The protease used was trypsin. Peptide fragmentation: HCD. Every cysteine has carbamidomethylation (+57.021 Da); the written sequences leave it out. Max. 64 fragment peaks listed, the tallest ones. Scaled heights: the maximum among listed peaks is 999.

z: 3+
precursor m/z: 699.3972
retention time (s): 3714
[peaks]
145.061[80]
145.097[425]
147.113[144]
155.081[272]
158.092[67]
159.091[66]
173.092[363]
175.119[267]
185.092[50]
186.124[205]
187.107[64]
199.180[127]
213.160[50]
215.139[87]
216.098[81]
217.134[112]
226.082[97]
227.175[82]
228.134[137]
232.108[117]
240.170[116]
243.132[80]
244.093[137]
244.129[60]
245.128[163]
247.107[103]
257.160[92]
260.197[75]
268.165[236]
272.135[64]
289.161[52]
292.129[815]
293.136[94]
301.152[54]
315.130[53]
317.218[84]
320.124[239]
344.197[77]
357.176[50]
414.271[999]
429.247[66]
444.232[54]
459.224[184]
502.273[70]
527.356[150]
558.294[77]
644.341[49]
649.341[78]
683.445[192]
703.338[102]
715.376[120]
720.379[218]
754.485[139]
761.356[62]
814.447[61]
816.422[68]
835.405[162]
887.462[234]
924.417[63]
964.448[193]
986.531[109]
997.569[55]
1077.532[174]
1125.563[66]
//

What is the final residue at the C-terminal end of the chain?
It is lysine (K).

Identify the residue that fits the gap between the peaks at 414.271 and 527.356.
The peaks are 113.085 apart, matching leucine or isoleucine (L/I) with residue mass 113.084.

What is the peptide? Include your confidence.
#1 TAAGKPFVDVLNEAGVLPGIK - 99%

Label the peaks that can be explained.
414.271 y(4), 145.097 a(2), 173.092 b(2), 155.081 b(2)-H2O, 268.165 int(LPG), 887.462 b(9), 683.445 y(7), 459.224 int(PFVD), 527.356 y(5), 147.113 y(1), 754.485 y(8), 228.134 int(AGV), 986.531 b(10), 257.160 int(AGK), 317.218 y(3), 344.197 int(PFV), 558.294 int(PFVDV), 260.197 y(2), 429.247 b(5), 244.129 b(3), 997.569 y(10), 444.232 b(9)^2+, 301.152 b(4), 315.130 int(NEA), 357.176 int(LNE)

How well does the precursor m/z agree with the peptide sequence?
Since the calculated m/z is 699.3965, the error works out to +1.0 ppm.